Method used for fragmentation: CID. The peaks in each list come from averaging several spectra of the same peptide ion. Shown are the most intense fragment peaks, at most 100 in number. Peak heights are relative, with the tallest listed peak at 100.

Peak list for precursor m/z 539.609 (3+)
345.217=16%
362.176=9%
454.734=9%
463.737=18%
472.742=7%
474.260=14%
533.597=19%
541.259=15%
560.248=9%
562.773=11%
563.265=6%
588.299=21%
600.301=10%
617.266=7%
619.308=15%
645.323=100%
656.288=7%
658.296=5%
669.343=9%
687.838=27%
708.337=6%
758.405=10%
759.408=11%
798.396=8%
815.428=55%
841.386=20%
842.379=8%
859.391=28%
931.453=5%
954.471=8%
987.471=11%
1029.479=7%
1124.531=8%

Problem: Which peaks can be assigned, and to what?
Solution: 345.217 = y3, 474.260 = y4, 588.299 = y5, 645.323 = y6, 758.405 = y7, 815.428 = y8, 987.471 = y10, 1124.531 = y11, 562.773 = y11^2, 619.308 = y12^2, 687.838 = y13^2, 859.391 = b8, 1029.479 = b10, 798.396 = y8-17, 362.176 = b3-18, 669.343 = b6-18, 841.386 = b8-18, 842.379 = b8-17, 954.471 = b9-18, 563.265 = b11-18^2, 656.288 = b13-18^2, 533.597 = p-18^3

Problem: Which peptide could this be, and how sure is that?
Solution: EIHLHGN(deam)GIGNEGIR - confident

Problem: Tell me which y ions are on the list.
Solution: y3, y4, y5, y6, y7, y8, y10, y11, y12 and y13.

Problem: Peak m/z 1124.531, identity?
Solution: You are looking at y11 at m/z 1124.531, which corresponds to the last 11 residues (HGNGIGNEGIR), charge 1+.

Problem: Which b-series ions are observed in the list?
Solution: b8 and b10.